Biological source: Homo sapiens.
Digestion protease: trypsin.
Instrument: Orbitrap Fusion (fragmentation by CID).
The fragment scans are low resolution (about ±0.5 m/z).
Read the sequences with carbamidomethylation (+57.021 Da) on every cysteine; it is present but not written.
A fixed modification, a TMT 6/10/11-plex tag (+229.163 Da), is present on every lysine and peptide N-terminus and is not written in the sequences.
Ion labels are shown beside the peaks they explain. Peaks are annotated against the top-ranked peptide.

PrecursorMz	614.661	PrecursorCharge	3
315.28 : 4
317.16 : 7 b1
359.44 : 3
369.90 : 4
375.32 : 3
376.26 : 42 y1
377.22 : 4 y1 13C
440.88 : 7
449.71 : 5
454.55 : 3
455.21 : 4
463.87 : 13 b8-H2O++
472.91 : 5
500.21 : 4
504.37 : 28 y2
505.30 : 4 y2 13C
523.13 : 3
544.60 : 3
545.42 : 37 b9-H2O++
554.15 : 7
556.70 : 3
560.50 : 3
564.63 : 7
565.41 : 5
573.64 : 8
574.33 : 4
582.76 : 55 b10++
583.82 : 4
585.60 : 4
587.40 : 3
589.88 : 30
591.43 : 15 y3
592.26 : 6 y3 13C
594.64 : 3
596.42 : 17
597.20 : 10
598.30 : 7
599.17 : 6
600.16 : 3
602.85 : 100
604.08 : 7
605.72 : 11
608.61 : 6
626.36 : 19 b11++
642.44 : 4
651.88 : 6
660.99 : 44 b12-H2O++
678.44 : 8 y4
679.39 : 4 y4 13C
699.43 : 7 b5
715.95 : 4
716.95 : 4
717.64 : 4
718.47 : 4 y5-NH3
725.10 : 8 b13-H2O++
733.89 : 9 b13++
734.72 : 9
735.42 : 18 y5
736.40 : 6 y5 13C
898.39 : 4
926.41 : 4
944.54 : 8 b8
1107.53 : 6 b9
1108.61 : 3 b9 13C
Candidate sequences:
#1 SPPSTGSTYGSSQK [almost certain]
Elemental formula: C73[13C]8H130N18[15N]2O28
Calculated mass: 1840.9573 Da
Bond coverage: 8 of 13
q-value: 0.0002
Protein: Thyroid hormone receptor-associated protein 3 (THRAP3, Q9Y2W1)
Residues: 320-333
Organism: Homo sapiens
Observed mass: 1840.961 Da
Order not fixed by the main ion series: P2-T5, G6-T8